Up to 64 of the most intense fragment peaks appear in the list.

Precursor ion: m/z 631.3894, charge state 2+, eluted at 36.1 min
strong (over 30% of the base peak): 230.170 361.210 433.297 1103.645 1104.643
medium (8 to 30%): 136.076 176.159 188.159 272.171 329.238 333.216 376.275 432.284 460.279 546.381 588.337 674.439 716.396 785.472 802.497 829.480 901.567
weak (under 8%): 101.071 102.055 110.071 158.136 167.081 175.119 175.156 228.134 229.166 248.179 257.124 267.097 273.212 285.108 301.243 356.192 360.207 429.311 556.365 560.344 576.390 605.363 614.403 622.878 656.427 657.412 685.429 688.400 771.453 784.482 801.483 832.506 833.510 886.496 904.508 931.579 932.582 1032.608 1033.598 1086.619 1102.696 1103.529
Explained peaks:
y1 +K(+229.16) 376.275
y2 +G 433.297
y3 +L 546.381
y4 +Q 674.439
y5 +Q 802.497
y6 +V 901.567
b1 +(+229.16)-M 361.210
b2 +V 460.279
b3 +Q 588.337
b4 +Q 716.396
b5 +L 829.480
b6 +G 886.496
y4-H2O 656.427
y4-NH3 657.412
y5-NH3 785.472
a1 333.216
a2 432.284
a3 560.344
a4 688.400
a5 801.483
precursor-NH3++ 622.878
internal-VQ 228.134
internal-QQ 257.124
internal-VQQ 356.192
imm. Q 101.071
whole tag 230.170
Best candidate: (+229.16)-MVQQLGK(+229.16), firm, 99%
Modifications: a TMT 6/10/11-plex tag on the N-terminus and a TMT 6/10/11-plex tag on K7
Calculated mass: 1260.7630 Da
Precursor mass error: +1.0 ppm
Intensity explained: 67%
Backbone bonds with an ion: 6 of 6
Protein match: ATP-binding cassette sub-family C member 4 (ABCC4, O15439)
Protein positions: 1272-1278
Protein's organism: Homo sapiens
Measured neutral mass: 1260.764 Da
Residues whose order the peaks leave open: none

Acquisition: This one is from Homo sapiens. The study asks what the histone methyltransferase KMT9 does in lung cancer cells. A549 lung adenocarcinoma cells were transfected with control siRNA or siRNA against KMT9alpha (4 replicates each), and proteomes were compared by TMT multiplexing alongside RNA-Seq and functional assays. For digestion, trypsin was used. Instrument: Q Exactive; fragmentation: HCD.